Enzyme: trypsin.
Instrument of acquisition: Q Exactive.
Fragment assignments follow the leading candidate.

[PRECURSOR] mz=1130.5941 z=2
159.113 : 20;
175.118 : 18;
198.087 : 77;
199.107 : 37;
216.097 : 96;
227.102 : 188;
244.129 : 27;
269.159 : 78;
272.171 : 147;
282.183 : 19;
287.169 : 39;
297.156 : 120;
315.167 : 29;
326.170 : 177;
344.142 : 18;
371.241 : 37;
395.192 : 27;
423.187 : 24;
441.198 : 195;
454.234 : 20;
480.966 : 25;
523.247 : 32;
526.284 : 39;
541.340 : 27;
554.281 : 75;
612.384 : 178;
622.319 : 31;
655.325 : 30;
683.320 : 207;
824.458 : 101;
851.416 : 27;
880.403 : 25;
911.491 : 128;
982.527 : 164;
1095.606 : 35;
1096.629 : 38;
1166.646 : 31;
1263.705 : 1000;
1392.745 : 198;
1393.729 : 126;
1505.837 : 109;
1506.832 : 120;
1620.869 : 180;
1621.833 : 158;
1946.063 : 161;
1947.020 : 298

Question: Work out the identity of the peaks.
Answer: 175.118: y1; 198.087: b3-18; 199.107: PE-28 internal; 216.097: b3; 227.102: PE internal; 272.171: y2; 282.183: PAL internal; 287.169: a4; 297.156: b4-18; 315.167: b4; 326.170: VPE internal; 344.142: EVD internal; 371.241: y3; 441.198: PEVD internal; 523.247: b6-18; 541.340: y5; 554.281: PEVDL internal; 612.384: y6; 622.319: b7-18; 683.320: PEVDLE internal; 824.458: y8; 911.491: y9; 982.527: y10; 1095.606: y11; 1166.646: y12; 1263.705: y13; 1392.745: y14; 1505.837: y15; 1506.832: y15 isotope; 1620.869: y16

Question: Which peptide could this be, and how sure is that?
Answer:
1. GASVPEVDLEPALASPDAAVVPR - 0.99

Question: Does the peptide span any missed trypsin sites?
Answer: It has none.

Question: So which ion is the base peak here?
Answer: That peak, m/z 1263.705, is y13: the last 13 residues (PALASPDAAVVPR), charge 1+.

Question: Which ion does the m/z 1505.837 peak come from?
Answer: That's y15 at m/z 1505.837, in other words the last 15 residues (LEPALASPDAAVVPR), charge 1+.

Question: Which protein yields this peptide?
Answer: Ribonuclease R (rnr, Q9HUM7), residues 772 to 794.